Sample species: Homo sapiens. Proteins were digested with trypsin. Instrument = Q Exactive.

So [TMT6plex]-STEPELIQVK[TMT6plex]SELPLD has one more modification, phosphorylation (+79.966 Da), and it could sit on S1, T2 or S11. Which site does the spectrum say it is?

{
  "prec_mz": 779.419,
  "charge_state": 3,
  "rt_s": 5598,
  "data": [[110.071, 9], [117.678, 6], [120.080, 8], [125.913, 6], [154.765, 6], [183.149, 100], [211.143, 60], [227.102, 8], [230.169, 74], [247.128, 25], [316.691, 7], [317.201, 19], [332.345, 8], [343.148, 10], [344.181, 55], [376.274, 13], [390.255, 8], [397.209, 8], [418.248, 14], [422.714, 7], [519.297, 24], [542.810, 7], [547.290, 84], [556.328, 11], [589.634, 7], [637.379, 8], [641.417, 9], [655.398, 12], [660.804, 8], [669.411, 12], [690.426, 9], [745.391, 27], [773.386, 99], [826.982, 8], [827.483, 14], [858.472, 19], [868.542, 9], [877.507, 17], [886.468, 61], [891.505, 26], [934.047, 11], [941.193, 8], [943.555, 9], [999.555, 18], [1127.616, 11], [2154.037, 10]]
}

The modified site is S11, giving [TMT6plex]-STEPELIQVK[TMT6plex]S[Phospho]ELPLD. Compatible with b3 at 547.290, b5 at 773.386 and b6 at 886.468: S11. Not compatible: T2. Ion(s) b3 at 547.290, b5 at 773.386 and b6 at 886.468: match for S11, no match for S1.

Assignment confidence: 0.99
Interpreted peaks:
* 183.149 = LP-CO internal
* 211.143 = LP internal
* 227.102 = EP internal
* 230.169 = tag ion
* 247.128 = y2
* 317.201 = b1
* 344.181 = y3
* 390.255 = a2
* 418.248 = b2
* 519.297 = a3
* 547.290 = b3
* 556.328 = y8-H3PO4^2
* 745.391 = a5
* 773.386 = b5
* 826.982 = b11-H3PO4^2
* 827.483 = b11-H3PO4^2 isotope
* 858.472 = a6
* 886.468 = b6
* 891.505 = b12-H3PO4^2
* 999.555 = b7
* 1127.616 = b8